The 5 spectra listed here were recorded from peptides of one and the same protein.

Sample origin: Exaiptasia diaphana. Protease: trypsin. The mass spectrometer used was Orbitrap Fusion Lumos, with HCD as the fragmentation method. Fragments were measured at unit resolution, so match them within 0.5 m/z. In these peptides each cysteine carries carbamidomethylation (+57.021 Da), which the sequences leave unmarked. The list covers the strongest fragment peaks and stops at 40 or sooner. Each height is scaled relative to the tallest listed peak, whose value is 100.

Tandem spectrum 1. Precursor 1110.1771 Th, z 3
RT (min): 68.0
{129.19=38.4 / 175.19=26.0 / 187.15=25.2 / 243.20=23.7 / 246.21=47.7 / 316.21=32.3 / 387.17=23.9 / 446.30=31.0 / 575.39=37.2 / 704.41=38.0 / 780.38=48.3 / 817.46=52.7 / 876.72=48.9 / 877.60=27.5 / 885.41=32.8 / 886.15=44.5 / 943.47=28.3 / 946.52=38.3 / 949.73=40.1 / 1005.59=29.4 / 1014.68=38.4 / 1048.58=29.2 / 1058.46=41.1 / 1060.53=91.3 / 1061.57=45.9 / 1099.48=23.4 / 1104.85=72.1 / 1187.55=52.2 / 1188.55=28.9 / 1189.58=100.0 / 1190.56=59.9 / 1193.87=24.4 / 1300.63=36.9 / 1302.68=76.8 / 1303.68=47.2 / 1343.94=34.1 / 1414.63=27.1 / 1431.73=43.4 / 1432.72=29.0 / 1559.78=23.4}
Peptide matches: {"ADEAQQHYDEINNKLQELENELEEAEAR": "99%"}
Assignments: 175.19 y1 | 187.15 b2 | 246.21 y2 | 316.21 b3 | 387.17 b4 | 446.30 y4 | 575.39 y5 | 704.41 y6 | 780.38 b7 | 817.46 y7 | 885.41 b15++ | 943.47 b8 | 946.52 y8 | 949.73 b16++ | 1048.58 y26+++ | 1058.46 b9 | 1060.53 y9 | 1061.57 y9 iso1 | 1187.55 b10 | 1188.55 b10 iso1 | 1189.58 y10 | 1190.56 y10 iso1 | 1193.87 y20++ | 1300.63 b11 | 1302.68 y11 | 1303.68 y11 iso1 | 1343.94 y22++ | 1414.63 b12 | 1431.73 y12 | 1432.72 y12 iso1 | 1559.78 y13

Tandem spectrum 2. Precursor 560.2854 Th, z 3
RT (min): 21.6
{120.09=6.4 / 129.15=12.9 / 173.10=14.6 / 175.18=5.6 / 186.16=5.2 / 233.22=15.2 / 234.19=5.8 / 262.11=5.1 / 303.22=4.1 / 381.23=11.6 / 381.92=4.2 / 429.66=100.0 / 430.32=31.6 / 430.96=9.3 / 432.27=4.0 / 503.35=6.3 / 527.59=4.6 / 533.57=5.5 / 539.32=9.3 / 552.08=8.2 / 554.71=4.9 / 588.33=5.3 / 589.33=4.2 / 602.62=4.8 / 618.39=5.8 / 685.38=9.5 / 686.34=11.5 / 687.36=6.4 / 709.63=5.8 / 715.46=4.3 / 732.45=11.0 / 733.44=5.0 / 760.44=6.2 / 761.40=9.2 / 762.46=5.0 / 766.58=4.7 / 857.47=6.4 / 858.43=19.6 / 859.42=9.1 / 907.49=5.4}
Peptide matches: {"M[+15.9949]NTLKETLNDAEKR": "99%"}
Assignments: 120.09 a1 | 175.18 y1 | 262.11 b2 | 303.22 y2 | 432.27 y3 | 503.35 y4 | 602.62 y10++ | 618.39 y5 | 709.63 y12++ | 732.45 y6 | 766.58 y13++

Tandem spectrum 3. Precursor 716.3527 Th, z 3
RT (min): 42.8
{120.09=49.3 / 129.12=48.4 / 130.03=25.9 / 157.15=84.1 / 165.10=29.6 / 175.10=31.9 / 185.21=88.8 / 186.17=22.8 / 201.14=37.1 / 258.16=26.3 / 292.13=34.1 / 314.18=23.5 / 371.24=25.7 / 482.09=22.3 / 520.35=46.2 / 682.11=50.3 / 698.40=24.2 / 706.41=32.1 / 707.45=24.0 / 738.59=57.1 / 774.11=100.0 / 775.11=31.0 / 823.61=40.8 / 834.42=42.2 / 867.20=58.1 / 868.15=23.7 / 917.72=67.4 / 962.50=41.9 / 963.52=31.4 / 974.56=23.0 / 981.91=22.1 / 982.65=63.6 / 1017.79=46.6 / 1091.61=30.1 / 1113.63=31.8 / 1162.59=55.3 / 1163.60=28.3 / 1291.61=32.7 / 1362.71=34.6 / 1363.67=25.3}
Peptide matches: {"LAETSVALAEAEKQADESER": "99%"}
Assignments: 157.15 a2 or y1-H2O | 175.10 y1 | 185.21 b2 | 314.18 b3 | 482.09 y8++ | 520.35 y4 | 682.11 y12++ | 706.41 y6 | 738.59 y13++ | 774.11 y14++ | 823.61 y15++ | 834.42 y7 | 867.20 y16++ | 917.72 y17++ | 962.50 y8 | 963.52 y8 iso1 | 981.91 y18++ | 1017.79 y19++ | 1091.61 y9 | 1162.59 y10 | 1163.60 y10 iso1 | 1291.61 y11 | 1362.71 y12 | 1363.67 y12 iso1

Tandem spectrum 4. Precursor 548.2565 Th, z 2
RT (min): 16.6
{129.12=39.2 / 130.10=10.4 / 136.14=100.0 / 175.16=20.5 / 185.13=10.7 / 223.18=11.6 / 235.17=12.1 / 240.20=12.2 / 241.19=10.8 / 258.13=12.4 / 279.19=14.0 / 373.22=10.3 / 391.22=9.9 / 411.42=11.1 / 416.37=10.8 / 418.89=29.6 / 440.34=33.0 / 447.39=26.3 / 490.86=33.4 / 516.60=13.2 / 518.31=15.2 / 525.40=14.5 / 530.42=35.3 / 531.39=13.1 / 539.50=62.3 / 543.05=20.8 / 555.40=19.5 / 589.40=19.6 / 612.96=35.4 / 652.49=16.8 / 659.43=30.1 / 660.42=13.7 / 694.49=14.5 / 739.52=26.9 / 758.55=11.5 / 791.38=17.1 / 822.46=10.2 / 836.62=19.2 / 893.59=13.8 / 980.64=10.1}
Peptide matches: {"EGSYENQIR": "99%"}
Assignments: 136.14 immonium Y | 175.16 y1 | 416.37 y3 | 530.42 y4 | 531.39 y4 iso1 | 539.50 p-H2O++ | 659.43 y5 | 660.42 y5 iso1 | 791.38 b7-NH3 | 822.46 y6

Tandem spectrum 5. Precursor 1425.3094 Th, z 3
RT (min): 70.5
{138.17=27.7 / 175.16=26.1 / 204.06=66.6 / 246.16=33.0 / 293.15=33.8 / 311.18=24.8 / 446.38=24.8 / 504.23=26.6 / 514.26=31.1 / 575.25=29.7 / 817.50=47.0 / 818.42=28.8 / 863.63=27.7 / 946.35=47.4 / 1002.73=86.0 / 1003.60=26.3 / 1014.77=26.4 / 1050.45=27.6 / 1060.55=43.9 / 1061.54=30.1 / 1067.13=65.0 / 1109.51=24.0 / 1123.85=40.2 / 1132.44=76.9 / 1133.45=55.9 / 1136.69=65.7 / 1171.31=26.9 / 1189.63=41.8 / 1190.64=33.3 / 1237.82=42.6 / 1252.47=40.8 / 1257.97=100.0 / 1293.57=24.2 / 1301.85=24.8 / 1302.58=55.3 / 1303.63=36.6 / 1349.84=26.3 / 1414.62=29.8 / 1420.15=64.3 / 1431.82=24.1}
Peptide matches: {"[-17.0265]-QYNDANTRADEAQQHYDEINNKLQELENELEEAEAR": "99%"}
Assignments: 138.17 b2++ | 175.16 y1 | 246.16 y2 | 446.38 y4 | 504.23 b4 | 575.25 y5 | 817.50 y7 | 818.42 y7 iso1 | 863.63 b15++ | 946.35 b8 or y8 | 1002.73 b17++ | 1060.55 y9 | 1061.54 y9 iso1 | 1067.13 b18++ | 1123.85 b19++ | 1132.44 b10 | 1133.45 b10 iso1 | 1189.63 y10 | 1190.64 y10 iso1 | 1237.82 b21++ | 1257.97 y32+++ | 1301.85 b22++ | 1302.58 y11 | 1303.63 y11 iso1 | 1414.62 y12-NH3 | 1431.82 y12

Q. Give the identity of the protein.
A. Tropomyosin (A0A913Y901).

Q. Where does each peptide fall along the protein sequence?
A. MNTLKETLNDAEKR (8-21), LAETSVALAEAEKQADESER (64-83), QYNDANTRADEAQQHYDEINNKLQELENELEEAEAR (105-140), ADEAQQHYDEINNKLQELENELEEAEAR (113-140), EGSYENQIR (176-184).

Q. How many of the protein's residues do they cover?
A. The sequence coverage is 79 of 242 residues, equal to 33%.